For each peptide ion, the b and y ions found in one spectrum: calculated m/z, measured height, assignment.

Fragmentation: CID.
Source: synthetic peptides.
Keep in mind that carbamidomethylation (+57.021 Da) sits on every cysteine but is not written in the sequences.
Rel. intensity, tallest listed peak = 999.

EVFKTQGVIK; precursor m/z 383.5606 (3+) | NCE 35
147.113	67	y_1
180.136	6	y_3^2
208.647	34	y_4^2
229.118	10	b_2
260.197	72	y_2
272.676	37	y_5^2
303.168	1	b_5^2
323.200	999	y_6^2
359.265	88	y_3
367.198	2	b_6^2
376.187	1	b_3
387.248	550	y_7^2
416.287	499	y_4
445.243	4	b_8^2
460.782	768	y_8^2
501.785	12	b_9^2
504.282	1	b_4
510.316	12	y_9^2
544.345	25	y_5
605.329	13	b_5
645.393	45	y_6
773.488	5	y_7
790.409	1	b_7
889.478	1	b_8
920.556	1	y_8

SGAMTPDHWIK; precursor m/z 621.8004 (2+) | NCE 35
216.098	127	b_3
260.197	107	y_2
347.138	92	b_4
398.211	111	y_6^2
399.166	146	b_8^2
446.276	140	y_3
448.186	196	b_5
492.206	192	b_9^2
514.255	278	y_8^2
545.239	121	b_6
549.774	136	y_9^2
578.284	315	y_10^2
583.335	256	y_4
660.266	36	b_7
698.362	106	y_5
795.415	999	y_6
797.325	484	b_8
896.462	455	y_7
983.404	161	b_9
1027.503	118	y_8
1096.488	322	b_10
1098.540	57	y_9

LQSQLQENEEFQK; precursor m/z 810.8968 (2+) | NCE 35
242.150	97	b_2
275.171	52	y_2
329.182	113	b_3
422.240	266	y_3
457.241	107	b_4
462.209	1	y_7^2
551.282	310	y_4
570.325	225	b_5
582.780	24	y_9^2
646.810	37	y_10^2
680.325	230	y_5
690.326	503	y_11^2
698.383	154	b_6
754.355	118	y_12^2
794.368	552	y_6
827.426	68	b_7
923.411	679	y_7
941.469	66	b_8
1051.469	819	y_8
1070.511	123	b_9
1164.553	581	y_9
1199.554	168	b_10
1292.612	174	y_10
1346.622	108	b_11
1379.644	999	y_11
1474.681	171	b_12

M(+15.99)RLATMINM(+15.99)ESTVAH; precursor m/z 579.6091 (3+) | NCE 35
209.118	8	b_3^2
214.119	5	y_4^2
227.114	63	y_2
295.160	10	b_5^2
304.144	18	b_2
326.182	60	y_3
395.674	75	y_7^2
417.222	165	b_7^2
417.228	165	b_3
427.230	106	y_4
452.695	284	y_8^2
474.244	999	b_8^2
488.265	60	b_4
509.237	234	y_9^2
514.262	414	y_5
547.761	374	b_9^2
589.313	59	b_5
612.283	240	b_10^2
625.281	48	y_11^2
643.305	206	y_6
655.799	65	b_11^2
706.323	30	b_12^2
717.342	26	y_13^2
720.353	285	b_6
755.857	38	b_13^2
790.340	165	y_7
791.375	227	b_14^2
795.392	34	y_14^2
833.437	235	b_7
904.383	190	y_8
947.480	64	b_8
1017.467	21	y_9
1094.516	3	b_9
1249.555	1	y_11

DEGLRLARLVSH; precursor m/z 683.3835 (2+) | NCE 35
243.109	35	y_2
245.077	19	b_2
302.098	37	b_3
342.177	22	y_3
378.206	6	b_7^2
398.245	38	y_7^2
415.182	104	b_4
455.261	24	y_4
456.257	43	b_8^2
476.296	26	y_8^2
512.799	55	b_9^2
532.838	14	y_9^2
561.349	252	y_10^2
562.333	99	b_10^2
571.283	54	b_5
611.362	498	y_5
625.870	999	y_11^2
755.405	30	b_7
795.484	168	y_7
911.506	43	b_8
951.585	16	y_8
1024.590	23	b_9
1064.669	13	y_9
1121.690	10	y_10
1123.658	9	b_10
1210.690	232	b_11
1250.733	1	y_11

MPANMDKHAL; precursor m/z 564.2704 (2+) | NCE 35
203.139	13	y_2
229.101	38	b_2
292.164	2	y_5^2
300.138	49	b_3
340.198	89	y_3
357.684	6	y_6^2
394.675	3	b_7^2
414.181	40	b_4
450.224	114	y_8^2
463.205	83	b_8^2
468.293	119	y_4
498.723	999	b_9^2
498.750	999	y_9^2
545.221	34	b_5
583.320	46	y_5
660.248	133	b_6
714.360	44	y_6
788.343	78	b_7
828.403	64	y_7
899.440	83	y_8
925.402	10	b_8
996.439	53	b_9
996.493	53	y_9

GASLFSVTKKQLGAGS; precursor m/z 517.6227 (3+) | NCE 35
163.071	16	y_2
216.098	36	b_3
234.108	14	y_3
291.130	24	y_4
329.182	49	b_4
394.735	23	y_8^2
404.214	11	y_5
445.259	27	y_9^2
446.250	35	b_9^2
476.250	56	b_5
494.793	55	y_10^2
510.298	1	b_10^2
532.273	9	y_6
538.309	198	y_11^2
563.282	16	b_6
574.327	14	b_11^2
611.843	922	y_12^2
630.869	83	b_12^2
659.380	82	b_13^2
660.367	49	y_7
662.351	13	b_7
668.385	166	y_13^2
694.898	86	b_14^2
711.901	999	y_14^2
723.409	216	b_15^2
747.420	3	y_15^2
763.398	7	b_8
788.462	2	y_8
889.510	1	y_9
891.493	4	b_9
1019.588	1	b_10
1075.611	1	y_11
1147.647	1	b_11
1317.753	1	b_13

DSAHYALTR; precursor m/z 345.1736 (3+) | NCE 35
175.119	702	y_1
195.129	57	y_3^2
203.066	210	b_2
206.085	6	b_4^2
274.103	59	b_3
276.167	178	y_2
312.179	56	y_5^2
323.135	158	b_6^2
379.677	50	b_7^2
380.709	88	y_6^2
389.251	233	y_3
411.162	37	b_4
416.227	999	y_7^2
430.201	22	b_8^2
459.743	175	y_8^2
460.288	204	y_4
574.226	31	b_5
623.351	21	y_5
645.263	20	b_6
859.394	1	b_8

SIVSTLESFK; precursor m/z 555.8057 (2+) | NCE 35
201.123	276	b_2
294.181	19	y_2
300.192	164	b_3
312.174	1	y_5^2
381.213	99	y_3
387.224	43	b_4
406.213	1	y_7^2
455.748	228	y_8^2
488.271	21	b_5
510.256	138	y_4
512.290	13	y_9^2
601.356	48	b_6
623.340	117	y_5
724.388	116	y_6
730.398	49	b_7
811.420	545	y_7
817.430	16	b_8
910.488	999	y_8
964.499	11	b_9
1023.572	1	y_9

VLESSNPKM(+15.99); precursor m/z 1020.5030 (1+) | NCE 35
294.148	26	y_2
342.202	52	b_3
391.201	999	y_3
429.234	33	b_4
505.244	147	y_4
516.266	33	b_5
592.276	108	y_5
630.309	506	b_6
679.308	713	y_6
727.362	132	b_7
808.351	323	y_7
855.457	414	b_8
921.435	112	y_8